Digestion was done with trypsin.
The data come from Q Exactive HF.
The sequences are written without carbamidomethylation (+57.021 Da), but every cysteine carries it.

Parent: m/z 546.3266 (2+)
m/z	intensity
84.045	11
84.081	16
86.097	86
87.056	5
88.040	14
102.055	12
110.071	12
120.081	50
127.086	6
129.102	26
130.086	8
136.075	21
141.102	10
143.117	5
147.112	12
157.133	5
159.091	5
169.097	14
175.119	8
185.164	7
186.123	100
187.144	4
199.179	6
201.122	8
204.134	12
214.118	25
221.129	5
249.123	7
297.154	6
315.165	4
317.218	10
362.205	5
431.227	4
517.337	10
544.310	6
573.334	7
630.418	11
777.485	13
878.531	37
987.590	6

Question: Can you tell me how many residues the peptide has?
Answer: 10 residues long.

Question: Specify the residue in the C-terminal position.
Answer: Lysine, symbol K.

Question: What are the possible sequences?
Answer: {"NVTFLSLLGK": "almost certain, 99%"}

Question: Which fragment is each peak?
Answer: 84.08: immonium K-NH3; 86.10: immonium L/I; 87.06: a1; 120.08: immonium F; 129.10: y1-H2O; 130.09: y1-NH3; 147.11: y1; 186.12: a2; 201.12: internal-VT; 204.13: y2; 214.12: b2; 221.13: internal-TF-CO; 249.12: internal-TF; 297.15: b3-H2O; 315.17: b3; 317.22: y3; 362.21: internal-TFL; 517.34: y5; 630.42: y6; 777.49: y7; 878.53: y8

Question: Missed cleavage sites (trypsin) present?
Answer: Count: 0.

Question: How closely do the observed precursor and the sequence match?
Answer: Computed m/z 546.3266, giving 0.0 ppm error.

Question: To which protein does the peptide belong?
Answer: ARID domain-containing protein (A0A7M7TA00), residues 1733 to 1742; it is shared, with other genes numbering 11.